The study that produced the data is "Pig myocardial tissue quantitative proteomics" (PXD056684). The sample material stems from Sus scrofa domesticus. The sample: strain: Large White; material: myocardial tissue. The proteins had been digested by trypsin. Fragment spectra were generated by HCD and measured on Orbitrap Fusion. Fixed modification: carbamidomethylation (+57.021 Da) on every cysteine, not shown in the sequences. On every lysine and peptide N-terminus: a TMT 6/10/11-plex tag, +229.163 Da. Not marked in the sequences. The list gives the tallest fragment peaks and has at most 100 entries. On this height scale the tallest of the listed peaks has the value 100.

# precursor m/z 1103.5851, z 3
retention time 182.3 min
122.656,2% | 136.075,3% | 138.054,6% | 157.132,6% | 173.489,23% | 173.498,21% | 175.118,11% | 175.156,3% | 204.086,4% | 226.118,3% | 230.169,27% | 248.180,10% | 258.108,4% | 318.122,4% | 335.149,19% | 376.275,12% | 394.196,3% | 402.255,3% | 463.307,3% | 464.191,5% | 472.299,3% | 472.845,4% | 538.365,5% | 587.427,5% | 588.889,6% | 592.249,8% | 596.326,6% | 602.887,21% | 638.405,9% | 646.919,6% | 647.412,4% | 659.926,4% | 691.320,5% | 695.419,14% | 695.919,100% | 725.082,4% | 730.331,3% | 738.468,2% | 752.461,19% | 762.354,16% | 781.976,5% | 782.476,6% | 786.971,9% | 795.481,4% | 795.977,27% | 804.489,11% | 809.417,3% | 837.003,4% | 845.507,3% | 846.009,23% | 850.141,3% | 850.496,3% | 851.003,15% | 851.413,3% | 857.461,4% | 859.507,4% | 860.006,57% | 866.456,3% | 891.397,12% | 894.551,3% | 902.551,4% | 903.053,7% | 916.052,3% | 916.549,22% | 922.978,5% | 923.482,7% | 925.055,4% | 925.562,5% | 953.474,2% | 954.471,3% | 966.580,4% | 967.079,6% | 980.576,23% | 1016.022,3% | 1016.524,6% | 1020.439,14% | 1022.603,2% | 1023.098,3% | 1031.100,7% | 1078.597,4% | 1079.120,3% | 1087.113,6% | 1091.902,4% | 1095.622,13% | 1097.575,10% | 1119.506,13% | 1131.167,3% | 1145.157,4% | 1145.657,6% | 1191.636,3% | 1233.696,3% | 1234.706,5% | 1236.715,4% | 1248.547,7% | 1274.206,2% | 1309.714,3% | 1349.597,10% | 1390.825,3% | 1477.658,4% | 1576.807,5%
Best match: KKMEADLSQLQTEVEEAVQECR (prob. 99%)
Chemical formula: C131[13C]12H241N34[15N]3O47S2
Calculated mass: 3307.7361 Da
Error: -0.8 ppm
Share of listed intensity explained: 62%
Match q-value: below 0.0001
Measured neutral mass: 3307.733 Da
Fragment annotation: [(175.118, "y(1)"), (230.169, "cleaved tag"), (258.108, "int(QE)"), (318.122, "y(2)-NH3"), (335.149, "y(2)"), (464.191, "y(3)"), (472.845, "b(2)++"), (538.365, "b(3)++"), (587.427, "b(1)"), (592.249, "y(4)"), (602.887, "b(4)++"), (638.405, "b(5)++"), (691.320, "y(5)"), (695.919, "b(6)++"), (730.331, "y(12)-H2O++"), (752.461, "b(7)++"), (762.354, "y(6)"), (786.971, "b(8)-H2O++"), (795.977, "b(8)++"), (851.003, "b(9)-H2O++"), (860.006, "b(9)++"), (891.397, "y(7)"), (916.549, "b(10)++"), (980.576, "b(11)++"), (1020.439, "y(8)"), (1031.100, "b(12)++"), (1087.113, "b(13)-NH3++"), (1095.622, "b(13)++"), (1097.575, "precursor-H2O+++"), (1119.506, "y(9)"), (1145.157, "b(14)++"), (1145.657, "b(14)++ M+1"), (1248.547, "y(10)"), (1274.206, "b(16)++"), (1309.714, "b(17)++"), (1349.597, "y(11)"), (1390.825, "b(6)"), (1477.658, "y(12)")]